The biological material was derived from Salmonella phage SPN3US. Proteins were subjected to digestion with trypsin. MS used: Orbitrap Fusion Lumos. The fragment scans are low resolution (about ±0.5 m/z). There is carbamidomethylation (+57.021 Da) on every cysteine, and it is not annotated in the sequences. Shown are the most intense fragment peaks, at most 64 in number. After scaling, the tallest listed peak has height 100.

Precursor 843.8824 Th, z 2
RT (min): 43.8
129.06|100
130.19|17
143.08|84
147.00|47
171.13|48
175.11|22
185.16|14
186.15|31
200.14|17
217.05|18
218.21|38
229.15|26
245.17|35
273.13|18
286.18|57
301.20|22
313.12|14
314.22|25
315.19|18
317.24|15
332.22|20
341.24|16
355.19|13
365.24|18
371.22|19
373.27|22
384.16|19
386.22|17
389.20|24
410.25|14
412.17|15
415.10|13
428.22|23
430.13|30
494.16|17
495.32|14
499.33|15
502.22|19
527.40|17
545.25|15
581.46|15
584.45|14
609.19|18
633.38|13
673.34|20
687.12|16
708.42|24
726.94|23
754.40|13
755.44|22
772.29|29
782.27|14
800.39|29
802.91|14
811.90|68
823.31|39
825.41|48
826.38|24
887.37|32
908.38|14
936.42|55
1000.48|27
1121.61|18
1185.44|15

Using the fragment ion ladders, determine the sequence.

The precursor at m/z 843.8824, charge 2+, has a neutral mass of 1685.750 Da.

Starting from water plus a proton (19.018), the y series reads from the C-terminus:
y1 147.00: +127.98 = K/Q
y2 218.21: +71.21 = A
y3 365.24: +147.03 = tentatively F, or M(+15.99)
y4 494.16: +128.92 = E
y5 609.19: +115.03 = D
y6 772.29: +163.10 = Y
y7 887.37: +115.08 = D
y8 1000.48: +113.11 = L/I
y10 1185.44: +184.96 = maybe A + N, or G + K/Q; order not shown
Last y -> MH+ (whole peptide): 501.32 = unidentified residues

b ions, from the N-terminus, starting at a proton (1.007):
b2 171.13: +170.12 = maybe A + V, or G + L/I; order not shown
b3 286.18: +115.05 = D
b4 415.10: +128.92 = E
b5 502.22: +87.12 = S
b ion 800.39: +298.17 = unidentified residues

The steps fix <gap 170.12>DES<gap 184.96>LDYDE<gap 147.03>A(K/Q), where a mass stands for residues that they leave open. L is written for L/I.

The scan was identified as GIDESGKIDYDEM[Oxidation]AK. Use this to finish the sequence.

Gap 170.12 -> GI (170.106)
Gap 184.96 -> GK (185.116)
Gap 147.03 -> M[Oxidation] (147.035)
Total: 1685.745 Da calculated, 1685.750 Da from the precursor.

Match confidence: high, 99%
Peak identities: 147.00 y1, 218.21 y2, 365.24 y3, 494.16 y4, 609.19 y5, 772.29 y6, 887.37 y7, 1000.48 y8, 1185.44 y10, 171.13 b2, 286.18 b3, 415.10 b4, 502.22 b5, 800.39 b8, 129.06 y1-H2O, 200.14 y2-H2O, 143.08 a2